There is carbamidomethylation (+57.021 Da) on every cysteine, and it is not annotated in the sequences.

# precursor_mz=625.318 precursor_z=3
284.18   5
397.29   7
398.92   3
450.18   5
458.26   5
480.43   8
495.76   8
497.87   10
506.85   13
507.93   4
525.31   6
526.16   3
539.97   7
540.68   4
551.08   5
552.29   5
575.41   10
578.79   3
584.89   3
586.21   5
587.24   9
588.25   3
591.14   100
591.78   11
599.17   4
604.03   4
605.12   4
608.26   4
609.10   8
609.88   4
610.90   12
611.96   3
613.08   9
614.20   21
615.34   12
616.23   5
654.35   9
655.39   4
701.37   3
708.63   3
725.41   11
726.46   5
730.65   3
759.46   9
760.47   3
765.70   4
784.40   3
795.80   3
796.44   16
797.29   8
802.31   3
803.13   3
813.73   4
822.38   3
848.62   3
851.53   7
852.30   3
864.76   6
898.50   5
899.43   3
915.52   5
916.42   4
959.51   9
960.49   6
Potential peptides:
- ACLLENTLYAAEQLHQ (prob. 0.99)
Modified residues: only the fixed ones
Elemental formula: C81H128N22O27S
Theoretical neutral mass: 1872.9040 Da
Backbone bonds with an ion: 8 of 15
Assignments: y2 at 284.18, y3 at 397.29, y4 at 525.31, y5 at 654.35, y6 at 725.41, y7 at 796.44, y8 at 959.51, y8^2 at 480.43, b6 at 701.37, b8 at 915.52, b10^2 at 575.41, b11^2 at 610.90, b7-18 at 784.40, b5 or y10^2 at 587.24, y5 13C at 655.39, y6 13C at 726.46, y7 13C at 797.29, b8 13C at 916.42, y8 13C at 960.49

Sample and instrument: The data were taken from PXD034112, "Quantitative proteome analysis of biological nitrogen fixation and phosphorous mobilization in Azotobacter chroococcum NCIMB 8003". The sample: organism: Azotobacter chroococcum; strain: NCIMB 8003; material: cells. Peptides were generated by digestion with trypsin. MS/MS on Orbitrap Fusion, fragmentation by CID. MS2 resolution: low (0.5 m/z tolerance).